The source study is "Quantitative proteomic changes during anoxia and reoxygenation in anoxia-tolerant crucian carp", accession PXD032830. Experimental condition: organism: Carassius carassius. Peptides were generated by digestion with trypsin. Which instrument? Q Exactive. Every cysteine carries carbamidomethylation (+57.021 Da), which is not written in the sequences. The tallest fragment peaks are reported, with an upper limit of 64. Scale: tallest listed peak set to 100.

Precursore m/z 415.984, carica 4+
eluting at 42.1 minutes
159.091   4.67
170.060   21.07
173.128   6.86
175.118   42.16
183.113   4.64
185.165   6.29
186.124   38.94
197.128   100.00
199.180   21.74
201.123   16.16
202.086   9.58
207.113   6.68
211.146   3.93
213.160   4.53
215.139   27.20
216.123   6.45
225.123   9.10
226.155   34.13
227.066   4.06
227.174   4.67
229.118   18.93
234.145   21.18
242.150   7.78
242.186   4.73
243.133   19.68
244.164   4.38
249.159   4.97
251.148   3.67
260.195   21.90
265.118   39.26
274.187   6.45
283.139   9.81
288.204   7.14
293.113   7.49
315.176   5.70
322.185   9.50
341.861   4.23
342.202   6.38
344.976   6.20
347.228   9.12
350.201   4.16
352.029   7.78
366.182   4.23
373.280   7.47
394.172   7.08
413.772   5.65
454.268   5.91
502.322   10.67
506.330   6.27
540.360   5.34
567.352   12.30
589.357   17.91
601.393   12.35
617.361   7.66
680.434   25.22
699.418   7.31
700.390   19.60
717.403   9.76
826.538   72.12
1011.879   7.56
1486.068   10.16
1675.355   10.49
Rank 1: ELYEDGKPKVELLK - 99%
Elemental formula: C76H125N17O24
Monoisotopic mass: 1659.9083 Da
Bond coverage: 7 of 13
Fragment matches: 215.139 is a2; 225.123 is b2-H2O; 242.186 is y2-H2O; 243.133 is b2; 260.195 is y2; 342.202 is int VEL; 373.280 is y3; 413.772 is y7^2; 454.268 is int PKVE; 502.322 is y4; 506.330 is y9^2; 567.352 is int PKVEL; 601.393 is y5; 680.434 is int PKVELL; 826.538 is y7